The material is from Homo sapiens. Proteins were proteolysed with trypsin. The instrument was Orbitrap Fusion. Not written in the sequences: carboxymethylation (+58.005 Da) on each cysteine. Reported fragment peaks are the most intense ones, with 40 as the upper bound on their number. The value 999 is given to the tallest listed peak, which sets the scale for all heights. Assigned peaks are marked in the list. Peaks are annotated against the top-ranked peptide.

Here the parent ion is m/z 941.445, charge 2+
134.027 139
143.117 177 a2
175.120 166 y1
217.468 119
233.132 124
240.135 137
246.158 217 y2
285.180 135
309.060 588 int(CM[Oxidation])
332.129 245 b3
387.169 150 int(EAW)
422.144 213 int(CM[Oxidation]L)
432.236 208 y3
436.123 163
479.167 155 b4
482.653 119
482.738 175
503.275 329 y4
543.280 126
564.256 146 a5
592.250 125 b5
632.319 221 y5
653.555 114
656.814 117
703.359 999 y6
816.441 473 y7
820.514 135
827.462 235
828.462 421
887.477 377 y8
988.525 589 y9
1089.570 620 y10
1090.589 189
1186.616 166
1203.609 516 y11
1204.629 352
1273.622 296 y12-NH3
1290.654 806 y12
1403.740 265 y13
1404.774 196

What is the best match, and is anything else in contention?
AVCM[Oxidation]LSNTTAIAEAWAR
Confidence: secure, 99%

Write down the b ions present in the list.
b3, b4 and b5.

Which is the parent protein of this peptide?
Tubulin alpha-1A chain (TUBA1A, Q71U36), residues 374 to 390 (not unique: other genes encoding it, 5).